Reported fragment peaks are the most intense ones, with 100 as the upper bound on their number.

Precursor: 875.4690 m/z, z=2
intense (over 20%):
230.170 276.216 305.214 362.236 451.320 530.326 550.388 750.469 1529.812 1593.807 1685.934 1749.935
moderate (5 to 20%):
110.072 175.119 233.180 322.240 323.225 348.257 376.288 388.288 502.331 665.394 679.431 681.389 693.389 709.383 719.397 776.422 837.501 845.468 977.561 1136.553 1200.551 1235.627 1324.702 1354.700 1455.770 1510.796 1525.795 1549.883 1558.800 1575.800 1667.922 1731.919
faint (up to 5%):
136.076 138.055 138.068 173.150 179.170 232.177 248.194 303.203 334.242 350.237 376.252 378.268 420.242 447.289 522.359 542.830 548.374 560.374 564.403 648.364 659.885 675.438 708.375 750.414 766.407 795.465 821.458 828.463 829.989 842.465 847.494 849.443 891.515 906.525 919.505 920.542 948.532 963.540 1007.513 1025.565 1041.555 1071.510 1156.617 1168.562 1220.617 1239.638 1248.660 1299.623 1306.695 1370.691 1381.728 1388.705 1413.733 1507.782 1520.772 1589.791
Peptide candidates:
1. [TMTpro]-GPAYGM[Dioxidation]SAEVK[TMTpro], probability 90%
Modifications: a TMTpro tag on the N-terminus, dioxidation on M6 and a TMTpro tag on K11 | Molecular formula: C64[13C]14H126N14[15N]4O24S | Calculated mass: 1748.9264 Da | Mass error: -1.7 ppm | Bond coverage: 9 of 10 | Taxon: Python bivittatus | Observed mass: 1748.923 Da | Order not fixed by the main ion series: P2-A3
Assignments: y1 at 451.32, y2 at 550.39, y3 at 679.43, y4 at 750.47, y5 at 837.50, y8 at 1220.62, y10 at 1388.71, b1 at 362.24, b3 at 530.33, b4 at 693.39, b5 at 750.41, b8 at 1071.51, b9 at 1200.55, b10 at 1299.62, y10-H2O at 1370.69, a1 at 334.24, a3 at 502.33, a4 at 665.39, p at 1749.94, imm(Y) at 136.08, tag ion at 305.21

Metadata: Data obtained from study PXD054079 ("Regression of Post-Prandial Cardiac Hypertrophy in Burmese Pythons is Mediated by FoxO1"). This one is from Python bivittatus. Sample conditions: material: heart ventricle tissue; mixed: pooled feeding timepoints (TMT multiplex). Peptides were produced with trypsin as the protease. Instrument used: Q Exactive HF-X. The peak lists were processed by MaxQuant, which moves fragments of known charge to their 1+ m/z.